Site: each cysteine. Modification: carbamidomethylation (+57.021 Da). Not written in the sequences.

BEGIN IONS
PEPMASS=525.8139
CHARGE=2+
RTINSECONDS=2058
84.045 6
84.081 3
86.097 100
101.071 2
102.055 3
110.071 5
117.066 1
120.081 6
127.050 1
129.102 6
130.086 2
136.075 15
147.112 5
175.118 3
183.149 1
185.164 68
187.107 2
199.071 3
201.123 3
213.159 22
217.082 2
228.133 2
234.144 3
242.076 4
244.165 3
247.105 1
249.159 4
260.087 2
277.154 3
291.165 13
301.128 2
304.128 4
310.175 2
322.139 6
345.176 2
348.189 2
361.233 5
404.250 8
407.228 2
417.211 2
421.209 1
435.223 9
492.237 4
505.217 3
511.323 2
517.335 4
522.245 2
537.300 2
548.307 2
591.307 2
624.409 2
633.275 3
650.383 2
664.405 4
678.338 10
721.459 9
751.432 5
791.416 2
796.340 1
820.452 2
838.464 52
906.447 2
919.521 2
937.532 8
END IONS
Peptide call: IVSSFLIGSK - 0.99
Modifications: none; Share of listed intensity explained: 73%; Bond coverage: 9 of 9; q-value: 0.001; Neutral mass: 1049.613 Da; Residues the ladder does not order: none
Interpreted peaks: immonium K-NH3 84.081; immonium L/I 86.097; immonium F 120.081; y1-H2O 129.102; y1-NH3 130.086; y1 147.112; a2 185.164; internal VS 187.107; b2 213.159; y2 234.144; y3 291.165; internal SSF-H2O 304.128; internal SSF 322.139; internal SFL 348.189; y4 404.250; internal VSSF 421.209; internal SSFL 435.223; y5 517.335; y6 664.405; y7 751.432; y8-H2O 820.452; y8 838.464; y9-H2O 919.521; y9 937.532

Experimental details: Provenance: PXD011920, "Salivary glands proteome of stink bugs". Experimental condition: material: salivary glands (mature females); extract: soluble protein, trypsin digest. Protein digestion was performed with trypsin. The experiment used Q Exactive Plus as its mass spectrometer.